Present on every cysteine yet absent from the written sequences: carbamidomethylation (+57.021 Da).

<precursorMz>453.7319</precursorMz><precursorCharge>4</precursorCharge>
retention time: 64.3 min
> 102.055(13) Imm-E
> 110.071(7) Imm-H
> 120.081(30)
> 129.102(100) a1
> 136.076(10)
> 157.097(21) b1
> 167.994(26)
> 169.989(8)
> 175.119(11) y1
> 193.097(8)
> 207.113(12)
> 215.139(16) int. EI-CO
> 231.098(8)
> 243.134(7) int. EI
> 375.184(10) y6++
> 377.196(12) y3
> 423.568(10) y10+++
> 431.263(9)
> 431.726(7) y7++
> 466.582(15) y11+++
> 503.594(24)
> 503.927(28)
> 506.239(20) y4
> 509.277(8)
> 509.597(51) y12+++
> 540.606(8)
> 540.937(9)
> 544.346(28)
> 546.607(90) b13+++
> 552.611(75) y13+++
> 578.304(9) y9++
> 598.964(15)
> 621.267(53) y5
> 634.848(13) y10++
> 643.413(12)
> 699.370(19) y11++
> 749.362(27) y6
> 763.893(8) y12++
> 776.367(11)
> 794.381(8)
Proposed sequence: [Carbamyl]-LEEEIRHLKDEMAR - 99%
Modified residues: carbamylation on the N-terminus | Formula: C75H126N24O26S | Precursor error: -0.6 ppm | Share of listed intensity explained: 70% | Backbone bonds with an ion: 11 of 13 | Protein match: Desmin (DES, P17661) | Protein's organism: Homo sapiens | Observed mass: 1810.898 Da

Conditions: The specimen is from Homo sapiens. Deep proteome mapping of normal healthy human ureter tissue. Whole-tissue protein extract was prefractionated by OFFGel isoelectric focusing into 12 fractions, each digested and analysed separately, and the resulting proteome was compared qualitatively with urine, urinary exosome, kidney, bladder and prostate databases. Sample conditions: run type: fraction series; material: ureter tissue; clinical group: healthy; extract: whole tissue protein extract, OFFGel isoelectric focusing prefractionation, tryptic digest; method: Q Exactive, 120 min reversed-phase gradient, DDA; fraction: OFFGel fraction 3. The proteins were cleaved with trypsin. Ions fragmented via HCD.